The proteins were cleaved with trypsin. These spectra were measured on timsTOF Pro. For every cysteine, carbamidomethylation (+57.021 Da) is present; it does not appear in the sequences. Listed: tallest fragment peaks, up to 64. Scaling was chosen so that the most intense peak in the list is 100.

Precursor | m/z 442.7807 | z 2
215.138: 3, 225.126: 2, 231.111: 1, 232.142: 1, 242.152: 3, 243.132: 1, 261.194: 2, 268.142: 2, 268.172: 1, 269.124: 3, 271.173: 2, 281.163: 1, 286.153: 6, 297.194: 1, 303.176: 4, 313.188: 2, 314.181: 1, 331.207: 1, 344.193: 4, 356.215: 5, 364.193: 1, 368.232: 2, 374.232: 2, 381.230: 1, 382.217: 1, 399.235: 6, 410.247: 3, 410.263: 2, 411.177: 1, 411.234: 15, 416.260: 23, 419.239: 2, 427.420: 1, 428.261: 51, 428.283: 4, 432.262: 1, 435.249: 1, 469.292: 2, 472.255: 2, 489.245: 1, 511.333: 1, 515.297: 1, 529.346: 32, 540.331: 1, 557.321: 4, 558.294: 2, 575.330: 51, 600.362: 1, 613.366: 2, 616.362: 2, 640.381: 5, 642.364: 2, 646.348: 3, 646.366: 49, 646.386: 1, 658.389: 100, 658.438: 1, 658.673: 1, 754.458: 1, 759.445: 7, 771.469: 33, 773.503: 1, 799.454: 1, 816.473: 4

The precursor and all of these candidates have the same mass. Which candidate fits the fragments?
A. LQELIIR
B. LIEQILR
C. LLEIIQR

LLEIIQR, option C. The b and y ions that match come to 2 for A, 4 for B and 6 for C.

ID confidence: secure
Peak annotations:
- y2 +QR, 303.176
- y3 +I, 416.260
- y4 +I, 529.346
- y5 +E, 658.389
- y6 +L, 771.469
- b3 +LLE, 356.215
- y2-NH3, 286.153
- y3-NH3, 399.235
- y4-H2O, 511.333
- y5-H2O, 640.381
- internal-LE-CO, 215.138
- internal-LE, 243.132